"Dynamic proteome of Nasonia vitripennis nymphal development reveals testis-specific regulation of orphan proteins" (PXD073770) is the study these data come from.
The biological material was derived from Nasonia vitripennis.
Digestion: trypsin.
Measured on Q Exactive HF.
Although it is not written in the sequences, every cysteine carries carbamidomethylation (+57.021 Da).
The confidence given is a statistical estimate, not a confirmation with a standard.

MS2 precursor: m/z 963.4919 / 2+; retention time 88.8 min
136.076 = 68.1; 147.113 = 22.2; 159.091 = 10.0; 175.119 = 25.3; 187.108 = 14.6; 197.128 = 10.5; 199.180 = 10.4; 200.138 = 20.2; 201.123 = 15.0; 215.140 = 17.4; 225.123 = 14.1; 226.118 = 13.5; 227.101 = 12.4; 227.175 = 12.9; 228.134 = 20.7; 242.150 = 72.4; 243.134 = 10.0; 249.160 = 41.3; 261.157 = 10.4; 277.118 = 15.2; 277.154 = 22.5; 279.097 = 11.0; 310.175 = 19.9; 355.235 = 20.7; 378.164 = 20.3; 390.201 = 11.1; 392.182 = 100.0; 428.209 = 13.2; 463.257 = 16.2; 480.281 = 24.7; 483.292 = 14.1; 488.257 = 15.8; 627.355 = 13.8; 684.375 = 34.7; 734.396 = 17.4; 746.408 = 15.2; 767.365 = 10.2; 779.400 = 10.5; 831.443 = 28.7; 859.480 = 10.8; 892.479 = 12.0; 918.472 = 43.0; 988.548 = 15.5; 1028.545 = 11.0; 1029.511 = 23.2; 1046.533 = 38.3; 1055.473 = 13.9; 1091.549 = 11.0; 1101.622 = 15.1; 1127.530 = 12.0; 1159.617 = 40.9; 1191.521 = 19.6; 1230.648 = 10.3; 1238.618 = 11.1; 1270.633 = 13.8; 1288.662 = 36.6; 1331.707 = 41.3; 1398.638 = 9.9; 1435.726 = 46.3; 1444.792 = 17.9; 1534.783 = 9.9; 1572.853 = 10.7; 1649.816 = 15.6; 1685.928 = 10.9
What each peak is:
392.182	b3
242.150	internal LQ
136.076	imm Y
1435.726	y12
918.472	y8
249.160	a2
1159.617	y10
1046.533	y9
1288.662	y11
684.375	y6
831.443	y7
480.281	y4
1029.511	y9-NH3
277.154	b2
147.113	y1
378.164	internal YDV
310.175	y2
215.140	internal EL-CO
463.257	y4-NH3
1649.816	y14
277.118	internal FE
225.123	internal EL-H2O
627.355	y5
1270.633	y11-H2O
390.201	internal FEL
279.097	internal YD
767.365	b6
243.134	internal EL
1534.783	y13
Peptide: IYDVFELQSFGFGLYK, confident, 99%
Mods: none
Calculated monoisotopic mass: 1924.9611 Da
Precursor mass error: +4.2 ppm
Bond coverage: 13 of 15
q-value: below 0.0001
Measured neutral mass: 1924.969 Da
Order not shown by the fragments: I1-Y2, G13-L14